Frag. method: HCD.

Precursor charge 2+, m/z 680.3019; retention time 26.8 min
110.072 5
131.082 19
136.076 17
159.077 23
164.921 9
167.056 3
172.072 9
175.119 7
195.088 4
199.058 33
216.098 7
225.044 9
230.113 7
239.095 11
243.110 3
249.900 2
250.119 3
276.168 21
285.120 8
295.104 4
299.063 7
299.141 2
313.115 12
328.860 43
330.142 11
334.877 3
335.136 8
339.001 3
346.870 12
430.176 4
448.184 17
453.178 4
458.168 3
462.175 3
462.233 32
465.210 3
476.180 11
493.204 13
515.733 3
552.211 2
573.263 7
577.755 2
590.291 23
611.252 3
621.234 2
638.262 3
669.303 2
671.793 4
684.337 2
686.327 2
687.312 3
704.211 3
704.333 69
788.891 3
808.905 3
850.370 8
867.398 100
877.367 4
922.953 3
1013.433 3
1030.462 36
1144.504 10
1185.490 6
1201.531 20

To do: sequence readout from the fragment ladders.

The 2+ precursor at m/z 680.3019 corresponds to a neutral mass of 1358.589 Da.

y ions in order from the C-terminus, measured from water plus a proton (19.018):
y1 175.119: +156.101 = R
y2 276.168: +101.049 = T
y? 462.233: +186.065 = perhaps W, or A + D, or E + G (order unknown)
y? 590.291: +128.058 = Q
y? 704.333: +114.042 = N
y? 867.398: +163.065 = Y
y? 1030.462: +163.064 = Y
y? 1144.504: +114.042 = N
y? 1201.531: +57.027 = G
Difference between MH+ and the last y ion: 158.07 = perhaps A + S, or G + T (order unknown)

b series, read from the N-terminus, starting from a proton (1.007):
b2 159.077: +158.070 = perhaps A + S, or G + T (order unknown)
b3 216.098: +57.021 = G
b4 330.142: +114.044 = N
b5 493.204: +163.062 = Y
b? 1185.490: +692.286 = a stretch that the mass alone does not identify
Going from the last b ion to the whole peptide (MH+ minus water): 156.10 = R

Sequence with mass gaps: {158.070}GNYYNQ{186.065}TR.

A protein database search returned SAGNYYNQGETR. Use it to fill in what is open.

SA accounts for the 158.070 gap (calc. 158.069).
GE accounts for the 186.065 gap (calc. 186.064).
The whole peptide comes to 1358.585 Da, against 1358.589 measured.

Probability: 99%
Peak annotations: 867.398 (y7) | 704.333 (y6) | 1030.462 (y8) | 462.233 (y4) | 159.077 (b2) | 590.291 (y5) | 276.168 (y2) | 1201.531 (y10) | 131.082 (a2) | 136.076 (imm Y) | 493.204 (b5) | 313.115 (b4-NH3) | 330.142 (b4) | 476.180 (b5-NH3) | 1144.504 (y9) | 172.072 (GN internal) | 850.370 (y7-NH3) | 335.136 (GNY internal) | 175.119 (y1) | 216.098 (b3) | 573.263 (y5-NH3) | 1185.490 (b11) | 671.793 (precursor-NH3 2+) | 243.110 (NQ internal) | 687.312 (y6-NH3) | 465.210 (a5) | 1013.433 (y8-NH3) | 638.262 (b6-H2O) | 515.733 (y8 2+) | 686.327 (y6-H2O)